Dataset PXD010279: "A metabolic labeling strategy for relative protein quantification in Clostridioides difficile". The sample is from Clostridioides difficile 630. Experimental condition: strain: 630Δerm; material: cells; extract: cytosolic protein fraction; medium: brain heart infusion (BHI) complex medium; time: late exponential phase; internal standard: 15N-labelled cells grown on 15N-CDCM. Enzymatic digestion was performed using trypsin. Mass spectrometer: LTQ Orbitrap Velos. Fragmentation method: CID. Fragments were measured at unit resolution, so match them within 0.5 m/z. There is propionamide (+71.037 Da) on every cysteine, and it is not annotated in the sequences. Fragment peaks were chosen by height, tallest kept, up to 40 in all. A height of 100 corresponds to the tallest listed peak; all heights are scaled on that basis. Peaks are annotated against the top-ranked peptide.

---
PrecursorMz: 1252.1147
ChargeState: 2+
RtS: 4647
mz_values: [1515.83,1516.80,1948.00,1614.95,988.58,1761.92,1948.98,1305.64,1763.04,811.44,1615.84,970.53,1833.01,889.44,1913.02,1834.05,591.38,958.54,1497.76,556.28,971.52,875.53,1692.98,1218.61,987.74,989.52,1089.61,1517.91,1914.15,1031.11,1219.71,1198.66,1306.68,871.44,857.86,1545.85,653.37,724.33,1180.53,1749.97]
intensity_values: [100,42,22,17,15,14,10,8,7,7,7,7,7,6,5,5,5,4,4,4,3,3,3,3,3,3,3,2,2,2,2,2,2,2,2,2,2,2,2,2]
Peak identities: 556.28 b6; 591.38 y5; 724.33 b8-H2O; 811.44 y7; 871.44 b9-H2O; 889.44 b9; 958.54 y8; 970.53 b10-H2O; 988.58 b10; 989.52 b10 13C; 1031.11 y18++; 1089.61 y9; 1198.66 b12; 1218.61 y10; 1219.71 y10 13C; 1305.64 y11; 1306.68 y11 13C; 1497.76 y13-H2O; 1515.83 y13; 1516.80 y13 13C; 1545.85 b15; 1614.95 y14; 1615.84 y14 13C; 1692.98 b16; 1749.97 b17; 1761.92 y15; 1763.04 y15 13C; 1833.01 y16; 1834.05 y16 13C; 1913.02 b18; 1914.15 b18 13C; 1948.00 y17; 1948.98 y17 13C
Assignment: SGAQVIN(+0.98)AFVPLSEMFGYSTDLR (95%)
Matched intensity: 95% | Bond coverage: 13 of 22 | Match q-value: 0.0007 | Source protein: Elongation factor G (fusA, Q18CF4) | Location: 635-657 | Protein's organism: Clostridioides difficile | Stretches of unproven order: S1-V5, P11-L12, S19-R23